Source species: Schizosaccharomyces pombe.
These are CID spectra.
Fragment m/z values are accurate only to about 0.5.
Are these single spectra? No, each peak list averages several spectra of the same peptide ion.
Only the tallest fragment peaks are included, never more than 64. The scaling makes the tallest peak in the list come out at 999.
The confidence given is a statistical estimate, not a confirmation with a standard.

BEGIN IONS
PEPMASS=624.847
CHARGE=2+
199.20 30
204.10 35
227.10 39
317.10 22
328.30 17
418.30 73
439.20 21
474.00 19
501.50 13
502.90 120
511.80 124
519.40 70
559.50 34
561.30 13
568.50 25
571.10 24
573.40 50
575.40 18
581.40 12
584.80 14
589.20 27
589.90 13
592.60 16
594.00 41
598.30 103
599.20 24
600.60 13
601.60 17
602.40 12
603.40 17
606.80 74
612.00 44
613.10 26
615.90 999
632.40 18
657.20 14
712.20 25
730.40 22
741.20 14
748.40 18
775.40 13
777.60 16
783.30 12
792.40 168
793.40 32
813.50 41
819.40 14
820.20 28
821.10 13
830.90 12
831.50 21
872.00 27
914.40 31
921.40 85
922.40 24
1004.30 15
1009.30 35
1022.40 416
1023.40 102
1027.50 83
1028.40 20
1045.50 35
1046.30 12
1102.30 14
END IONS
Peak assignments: 204.10 -> y2 +GK | 317.10 -> y3 +I | 418.30 -> y4 +T | 519.40 -> y5 +T | 792.40 -> y7 +C(cam)L | 921.40 -> y8 +E | 1022.40 -> y9 +T | 511.80 -> y9^2 | 568.50 -> y10^2 +L | 227.10 -> b2 +LL | 730.40 -> b6 | 831.50 -> b7 +T | 1045.50 -> b9 +TI | 502.90 -> y9-H2O^2 | 439.20 -> b4-H2O | 813.50 -> b7-H2O | 914.40 -> b8-H2O | 1027.50 -> b9-H2O | 199.20 -> a2 | 615.90 -> parent-H2O^2 | 793.40 -> y7 M+1 | 922.40 -> y8 M+1 | 1023.40 -> y9 M+1 | 1028.40 -> b9-H2O M+1 | 1046.30 -> b9 M+1
Leading candidate: LLTEC(cam)LTTIGK
Confidence in the match: 99%
Calculated mass: 1247.6795 Da; Matched intensity: 74%; Bonds covered: 8 of 10; Source protein: Chromodomain helicase hrp3 (hrp3, O14139); Residues the ladder does not order: C5-L6, G10-K11